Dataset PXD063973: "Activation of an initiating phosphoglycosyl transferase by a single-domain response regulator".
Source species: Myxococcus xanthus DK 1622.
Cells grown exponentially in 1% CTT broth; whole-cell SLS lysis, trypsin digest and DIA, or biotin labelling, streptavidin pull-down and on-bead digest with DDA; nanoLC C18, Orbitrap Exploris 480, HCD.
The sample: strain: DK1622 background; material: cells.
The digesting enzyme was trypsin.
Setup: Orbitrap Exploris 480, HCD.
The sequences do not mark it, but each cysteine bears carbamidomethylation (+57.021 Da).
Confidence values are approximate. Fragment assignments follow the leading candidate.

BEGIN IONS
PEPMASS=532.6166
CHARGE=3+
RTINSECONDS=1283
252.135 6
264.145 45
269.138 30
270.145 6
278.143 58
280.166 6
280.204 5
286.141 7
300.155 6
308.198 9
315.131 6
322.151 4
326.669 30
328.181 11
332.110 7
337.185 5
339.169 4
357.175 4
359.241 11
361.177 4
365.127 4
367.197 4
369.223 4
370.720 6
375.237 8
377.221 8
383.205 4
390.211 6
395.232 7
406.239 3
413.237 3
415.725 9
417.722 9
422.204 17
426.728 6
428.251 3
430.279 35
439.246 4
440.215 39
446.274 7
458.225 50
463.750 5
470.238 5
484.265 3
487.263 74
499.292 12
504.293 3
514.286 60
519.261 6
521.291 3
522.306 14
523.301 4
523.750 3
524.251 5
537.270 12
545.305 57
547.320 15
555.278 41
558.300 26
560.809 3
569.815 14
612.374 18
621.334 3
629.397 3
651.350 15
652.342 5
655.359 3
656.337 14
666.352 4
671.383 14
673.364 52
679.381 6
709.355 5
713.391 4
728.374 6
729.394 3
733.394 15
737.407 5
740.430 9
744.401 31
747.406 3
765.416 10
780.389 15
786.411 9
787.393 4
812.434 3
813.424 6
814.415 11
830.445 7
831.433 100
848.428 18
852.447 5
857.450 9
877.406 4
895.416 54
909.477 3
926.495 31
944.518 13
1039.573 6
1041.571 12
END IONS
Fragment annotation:
* 359.24 = y3
* 430.28 = y4
* 545.31 = y5
* 673.36 = y6
* 337.19 = y6^2
* 744.40 = y7
* 831.43 = y8
* 944.52 = y9
* 1041.57 = y10
* 521.29 = y10^2
* 569.82 = y11^2
* 270.15 = b3
* 357.18 = b4
* 458.23 = b5
* 555.28 = b6
* 765.42 = b8
* 852.45 = b9
* 655.36 = y6-H2O
* 656.34 = y6-NH3
* 328.18 = y6-H2O^2
* 813.42 = y8-H2O
* 560.81 = y11-H2O^2
* 252.14 = b3-H2O
* 339.17 = b4-H2O
* 440.22 = b5-H2O
* 537.27 = b6-H2O
* 747.41 = b8-H2O
* 300.16 = internal DAL
* 308.20 = internal PPI
* 315.13 = internal AQD
* 395.23 = internal PPIS
Potential peptides:
1. PTASTPPISAQDALAR | 0.99
Chemical formula: C68H114N20O24 | Calculated monoisotopic mass: 1594.8315 Da | Error: -2.2 ppm | Cleavages seen: 11 of 15 | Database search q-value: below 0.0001 | Source protein: Carbonic anhydrase (MXAN_0617, Q1DEN8) | Position in protein: 2-17 | Taxon: Myxococcus xanthus
Probably co-isolated: GIDEEFTVR, 2+, precursor 533.26. Ions: b3 286.14, y3 375.24, y4 522.31, y5 651.35, y6 780.39, y7 895.42